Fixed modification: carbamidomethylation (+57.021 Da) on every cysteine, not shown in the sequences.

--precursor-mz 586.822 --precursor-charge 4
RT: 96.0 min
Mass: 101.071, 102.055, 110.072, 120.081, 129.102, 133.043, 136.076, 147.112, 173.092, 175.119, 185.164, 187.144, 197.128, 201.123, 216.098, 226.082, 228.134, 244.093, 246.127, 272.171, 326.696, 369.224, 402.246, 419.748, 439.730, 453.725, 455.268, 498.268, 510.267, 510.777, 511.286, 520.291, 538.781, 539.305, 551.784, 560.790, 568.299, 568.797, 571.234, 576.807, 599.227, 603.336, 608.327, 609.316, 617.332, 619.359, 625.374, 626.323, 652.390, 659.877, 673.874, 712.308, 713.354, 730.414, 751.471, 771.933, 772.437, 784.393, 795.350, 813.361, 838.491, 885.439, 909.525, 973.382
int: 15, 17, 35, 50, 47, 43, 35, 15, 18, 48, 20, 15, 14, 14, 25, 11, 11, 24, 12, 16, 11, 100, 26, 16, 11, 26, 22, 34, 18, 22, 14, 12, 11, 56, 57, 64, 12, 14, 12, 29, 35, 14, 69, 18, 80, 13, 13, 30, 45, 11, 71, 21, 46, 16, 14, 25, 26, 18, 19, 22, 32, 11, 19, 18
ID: IDRPEASHITLLLTASQEPPR
Estimated confidence: 0.99
Alternatives: -
Modified residues: none
Formula: C102H170N30O33
Calculated monoisotopic mass: 2343.2547 Da
Share of listed intensity explained: 47%
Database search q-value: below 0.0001
Order not shown by the fragments: I1-H8
Fragment ions: {"101.071": "imm(Q)", "102.055": "imm(E)", "110.072": "imm(H)", "173.092": "internal TA", "175.119": "y1", "201.123": "a2", "216.098": "internal SQ", "272.171": "y2", "369.224": "y3", "453.725": "b8++", "498.268": "y4", "510.267": "b9++", "551.784": "b10-H2O++", "560.790": "b10++", "617.332": "b11++", "626.323": "y5", "673.874": "b12++", "713.354": "y6", "730.414": "b13++", "771.933": "b14-H2O++", "772.437": "b14-H2O++ isotope", "784.393": "y7", "885.439": "y8"}

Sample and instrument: The sample material stems from Mus musculus. Sample conditions: genotype: wild type; material: lung; extract: integral membrane fraction (carbonate-extracted); time: adult. Cleavage enzyme: trypsin.